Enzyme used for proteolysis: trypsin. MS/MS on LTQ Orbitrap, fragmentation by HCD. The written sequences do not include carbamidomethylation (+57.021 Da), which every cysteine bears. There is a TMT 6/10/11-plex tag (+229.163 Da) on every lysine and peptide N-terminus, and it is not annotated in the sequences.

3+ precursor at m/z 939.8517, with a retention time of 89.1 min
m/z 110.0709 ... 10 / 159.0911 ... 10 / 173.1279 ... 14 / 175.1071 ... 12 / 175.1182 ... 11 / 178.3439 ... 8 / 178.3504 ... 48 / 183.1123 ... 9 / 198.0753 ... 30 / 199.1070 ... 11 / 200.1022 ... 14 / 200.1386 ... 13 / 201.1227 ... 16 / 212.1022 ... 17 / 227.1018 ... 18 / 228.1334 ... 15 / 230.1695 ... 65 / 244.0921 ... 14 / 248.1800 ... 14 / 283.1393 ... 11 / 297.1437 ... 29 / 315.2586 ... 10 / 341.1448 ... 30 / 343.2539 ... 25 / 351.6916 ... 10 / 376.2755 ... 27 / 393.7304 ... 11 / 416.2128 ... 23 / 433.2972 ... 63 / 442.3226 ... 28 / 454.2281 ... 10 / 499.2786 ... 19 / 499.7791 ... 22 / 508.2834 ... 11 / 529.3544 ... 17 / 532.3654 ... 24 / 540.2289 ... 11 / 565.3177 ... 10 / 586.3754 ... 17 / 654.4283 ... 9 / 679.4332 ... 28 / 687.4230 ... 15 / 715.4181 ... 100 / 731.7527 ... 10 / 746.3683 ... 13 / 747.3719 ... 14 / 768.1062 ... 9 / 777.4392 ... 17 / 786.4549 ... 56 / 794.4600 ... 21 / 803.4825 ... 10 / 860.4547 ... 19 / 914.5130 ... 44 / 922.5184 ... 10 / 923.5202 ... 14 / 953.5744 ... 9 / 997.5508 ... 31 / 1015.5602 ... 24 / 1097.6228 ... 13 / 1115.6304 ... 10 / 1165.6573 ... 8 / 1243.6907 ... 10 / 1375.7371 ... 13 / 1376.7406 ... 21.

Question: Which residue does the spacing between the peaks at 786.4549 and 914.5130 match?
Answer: Difference 128.0581, in line with glutamine (Q) (residue mass 128.0586).

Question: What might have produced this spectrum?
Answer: IVSGEAQTVQVTPENLQDFVGK, probability 99%

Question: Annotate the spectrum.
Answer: 173.1279 = internal-TV-CO, 183.1123 = internal-TV-H2O, 199.1070 = internal-TP, 200.1022 = internal-AQ, 200.1386 = internal-VQ-CO, 201.1227 = internal-TV, 227.1018 = internal-PE, 228.1334 = internal-VQ, 230.1695 = intact tag, 244.0921 = internal-EN, 315.2586 = a1, 341.1448 = internal-PEN, 343.2539 = b1, 376.2755 = y1, 433.2972 = y2, 442.3226 = b2, 454.2281 = internal-PENL, 529.3544 = b3, 532.3654 = y3, 586.3754 = b4, 679.4332 = y4, 687.4230 = a5, 715.4181 = b5, 777.4392 = y5-NH3, 786.4549 = b6, 794.4600 = y5, 914.5130 = b7, 922.5184 = y6, 997.5508 = b8-H2O, 1015.5602 = b8, 1375.7371 = y10, 1376.7406 = y10 isotope

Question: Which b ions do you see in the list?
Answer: b1, b2, b3, b4, b5, b6, b7 and b8.

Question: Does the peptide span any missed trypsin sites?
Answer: Missed sites: 0.